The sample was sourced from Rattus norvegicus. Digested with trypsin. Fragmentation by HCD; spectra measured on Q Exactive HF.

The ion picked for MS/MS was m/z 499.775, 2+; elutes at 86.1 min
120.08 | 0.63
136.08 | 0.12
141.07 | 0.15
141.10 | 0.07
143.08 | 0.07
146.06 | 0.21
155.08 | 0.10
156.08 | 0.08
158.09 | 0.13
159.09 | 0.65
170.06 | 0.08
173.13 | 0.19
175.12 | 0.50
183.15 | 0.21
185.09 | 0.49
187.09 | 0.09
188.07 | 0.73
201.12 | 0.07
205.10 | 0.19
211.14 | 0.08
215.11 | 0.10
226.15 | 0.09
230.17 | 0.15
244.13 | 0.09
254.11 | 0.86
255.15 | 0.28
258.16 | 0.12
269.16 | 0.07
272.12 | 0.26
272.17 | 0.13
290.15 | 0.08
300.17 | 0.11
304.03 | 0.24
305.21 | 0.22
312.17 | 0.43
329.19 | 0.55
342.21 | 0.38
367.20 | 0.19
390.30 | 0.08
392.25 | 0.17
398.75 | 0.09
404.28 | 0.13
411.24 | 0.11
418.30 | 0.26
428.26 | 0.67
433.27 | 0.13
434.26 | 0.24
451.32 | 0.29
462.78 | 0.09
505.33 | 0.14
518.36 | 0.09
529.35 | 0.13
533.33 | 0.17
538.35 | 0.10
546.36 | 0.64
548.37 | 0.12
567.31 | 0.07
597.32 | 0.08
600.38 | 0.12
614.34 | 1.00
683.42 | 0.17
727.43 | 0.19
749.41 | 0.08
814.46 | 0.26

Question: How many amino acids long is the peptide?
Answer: It has 9 residues.

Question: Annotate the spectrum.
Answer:
- y1, 175.12
- y2, 272.17
- y3, 329.19
- y4, 428.26
- y5, 614.34
- y6, 727.43
- y7, 814.46
- b2, 185.09
- b3, 272.12
- y1-NH3, 158.09
- y2-NH3, 255.15
- y3-NH3, 312.17
- y4-NH3, 411.24
- y5-NH3, 597.32
- b3-H2O, 254.11
- b4-H2O, 367.20
- a3, 244.13
- int(GP), 155.08
- int(SL-CO), 173.13
- int(SL), 201.12
- int(LW), 300.17
- W immonium, 159.09

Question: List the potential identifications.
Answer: (+42.01)-AASLWVGPR, probability 99%

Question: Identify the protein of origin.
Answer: Annexin A3 (Anxa3, P14669), residues 2 to 10.

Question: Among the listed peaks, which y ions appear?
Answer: y1, y2, y3, y4, y5, y6 and y7.

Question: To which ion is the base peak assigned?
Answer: Peak m/z 614.34 -> y5: the last 5 residues (WVGPR), charge 1+.